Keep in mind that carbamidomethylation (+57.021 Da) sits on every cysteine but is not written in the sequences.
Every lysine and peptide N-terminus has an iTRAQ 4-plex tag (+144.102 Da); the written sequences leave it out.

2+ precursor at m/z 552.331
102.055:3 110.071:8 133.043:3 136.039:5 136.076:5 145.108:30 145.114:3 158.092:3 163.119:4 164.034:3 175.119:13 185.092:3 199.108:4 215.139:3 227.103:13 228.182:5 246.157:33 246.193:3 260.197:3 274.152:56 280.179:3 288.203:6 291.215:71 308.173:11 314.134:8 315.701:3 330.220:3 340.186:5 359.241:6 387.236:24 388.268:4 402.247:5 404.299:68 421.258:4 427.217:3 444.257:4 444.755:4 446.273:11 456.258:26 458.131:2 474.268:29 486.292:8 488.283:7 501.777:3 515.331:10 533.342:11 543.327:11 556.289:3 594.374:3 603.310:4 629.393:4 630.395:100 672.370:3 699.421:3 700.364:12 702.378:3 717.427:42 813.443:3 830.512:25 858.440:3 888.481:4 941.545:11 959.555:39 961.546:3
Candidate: ELSPELK [0.99]
Mods: only the fixed ones | Elemental formula: C44[13C]6H86N10[15N]2O15 | Calculated mass: 1102.6478 Da | Explained intensity: 76% | Bonds covered: 6 of 6 | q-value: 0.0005
Peak identities: 630.40 -> y4; 291.22 -> y1; 404.30 -> y2; 274.15 -> b1; 717.43 -> y5; 246.16 -> a1; 145.11 -> intact tag; 474.27 -> b3; 456.26 -> b3-H2O; 830.51 -> y6; 387.24 -> b2; 227.10 -> int(PE); 700.36 -> b5; 533.34 -> y3; 543.33 -> p-H2O 2+; 446.27 -> a3; 515.33 -> y3-H2O; 314.13 -> int(SPE); 359.24 -> a2; 340.19 -> int(PEL); 199.11 -> int(PE-CO); 427.22 -> int(LSPE); 699.42 -> y5-H2O; 185.09 -> int(SP); 315.70 -> y4 2+; 102.06 -> E immonium; 672.37 -> a5; 813.44 -> b6

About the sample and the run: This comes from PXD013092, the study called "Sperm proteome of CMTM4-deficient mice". Species of origin: Mus musculus. Recorded for this sample: material: sperm; itraq mix: Cmtm4 knockout and wild type. The proteins underwent trypsin digestion. Analysis was carried out on Q Exactive.